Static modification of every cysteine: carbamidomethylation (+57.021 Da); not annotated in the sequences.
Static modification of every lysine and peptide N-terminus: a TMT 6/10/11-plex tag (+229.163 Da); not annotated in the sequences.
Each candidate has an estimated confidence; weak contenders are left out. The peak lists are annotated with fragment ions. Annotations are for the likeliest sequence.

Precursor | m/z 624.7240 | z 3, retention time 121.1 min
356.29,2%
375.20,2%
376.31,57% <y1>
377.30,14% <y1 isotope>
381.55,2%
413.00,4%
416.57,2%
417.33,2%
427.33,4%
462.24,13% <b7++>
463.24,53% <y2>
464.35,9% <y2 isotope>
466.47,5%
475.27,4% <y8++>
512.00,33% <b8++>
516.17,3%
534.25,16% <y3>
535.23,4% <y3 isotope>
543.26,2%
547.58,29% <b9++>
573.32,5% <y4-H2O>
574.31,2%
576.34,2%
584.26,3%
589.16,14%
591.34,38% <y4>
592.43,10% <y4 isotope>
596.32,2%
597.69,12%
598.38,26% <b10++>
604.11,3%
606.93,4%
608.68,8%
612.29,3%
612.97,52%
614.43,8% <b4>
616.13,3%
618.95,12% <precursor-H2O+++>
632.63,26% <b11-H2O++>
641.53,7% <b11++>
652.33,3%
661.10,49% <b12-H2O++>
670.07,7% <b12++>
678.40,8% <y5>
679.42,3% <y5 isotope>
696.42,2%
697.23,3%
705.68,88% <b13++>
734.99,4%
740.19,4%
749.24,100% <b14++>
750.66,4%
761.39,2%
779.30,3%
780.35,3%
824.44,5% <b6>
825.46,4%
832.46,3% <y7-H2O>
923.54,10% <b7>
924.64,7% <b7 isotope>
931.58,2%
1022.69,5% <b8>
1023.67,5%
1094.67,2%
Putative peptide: VLTAPLVVATSGASK
Match confidence: 0.99
PTMs: only the fixed ones | Precursor mass error: +0.2 ppm | Intensity explained: 79% | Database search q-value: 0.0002 | Observed mass: 1871.150 Da

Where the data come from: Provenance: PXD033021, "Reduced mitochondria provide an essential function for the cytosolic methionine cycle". Taxonomy: Paratrimastix pyriformis. Sample conditions: material: cells; tmt channels: differential centrifugation subcellular fractions (LOPIT). Enzymatic digestion was performed using trypsin. Precursors were fragmented using CID; instrument: Orbitrap Fusion. Fragments were measured at unit resolution, so match them within 0.5 m/z.